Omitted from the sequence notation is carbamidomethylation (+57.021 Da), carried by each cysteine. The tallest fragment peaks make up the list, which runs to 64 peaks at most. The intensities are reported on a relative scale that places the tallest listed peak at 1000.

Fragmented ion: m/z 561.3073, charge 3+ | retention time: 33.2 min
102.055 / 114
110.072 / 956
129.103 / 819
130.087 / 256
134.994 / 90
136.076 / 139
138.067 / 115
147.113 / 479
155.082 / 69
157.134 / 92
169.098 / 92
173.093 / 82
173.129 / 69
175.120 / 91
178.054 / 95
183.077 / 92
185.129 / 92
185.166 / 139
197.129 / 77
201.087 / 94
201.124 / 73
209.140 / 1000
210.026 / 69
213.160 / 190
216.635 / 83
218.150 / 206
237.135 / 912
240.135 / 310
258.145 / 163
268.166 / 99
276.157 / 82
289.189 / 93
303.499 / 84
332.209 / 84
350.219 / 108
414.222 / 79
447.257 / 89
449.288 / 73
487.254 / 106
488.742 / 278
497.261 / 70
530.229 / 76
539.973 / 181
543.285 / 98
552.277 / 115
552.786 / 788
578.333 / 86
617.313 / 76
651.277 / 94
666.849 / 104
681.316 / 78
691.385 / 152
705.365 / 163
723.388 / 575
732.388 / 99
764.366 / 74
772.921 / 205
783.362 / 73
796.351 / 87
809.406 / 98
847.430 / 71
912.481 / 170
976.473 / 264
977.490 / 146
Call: HVLVEKPM[+15.9949]GLDSAAAK - secure, 99%
Elemental formula: C73H124N20O23S; Precursor mass error: +7.8 ppm; Explained intensity: 75%; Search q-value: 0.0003
Peak identities:
y1 147.113
y2 218.150
y3 289.189
y5 447.257
y8 732.388
y10 976.473
y10(2+) 488.742
y11(2+) 552.786
y12(2+) 617.313
y13(2+) 666.849
y14(2+) 723.388
y15(2+) 772.921
b2 237.135
b3 350.219
b4 449.288
b5 578.333
y1-H2O 129.103
y1-NH3 130.087
y2-NH3 201.124
y10-CH4SO 912.481
y14-CH4SO(2+) 691.385
b3-H2O 332.209
a2 209.140
precursor-CH4SO(3+) 539.973
int(VL-CO) 185.166
int(VL) 213.160
int(EK-H2O) 240.135
int(EK) 258.145
int(PM[+15.9949]GLD) 530.229
E immonium 102.055
H immonium 110.072

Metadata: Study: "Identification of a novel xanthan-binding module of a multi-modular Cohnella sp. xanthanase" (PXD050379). Derived from Cohnella sp. Culture supernatants in LDS buffer, short NuPAGE run, in-gel trypsin digestion; nanoLC C18 110 min gradient on Q Exactive HF-X, positive DDA HCD; MaxQuant LFQ. Conditions of this sample: strain: 56 VKM B-36720; genome: JAZDQE000000000; material: culture supernatant (secretome); extract: in-gel tryptic digest. The digesting enzyme was trypsin. Fragmentation technique: HCD.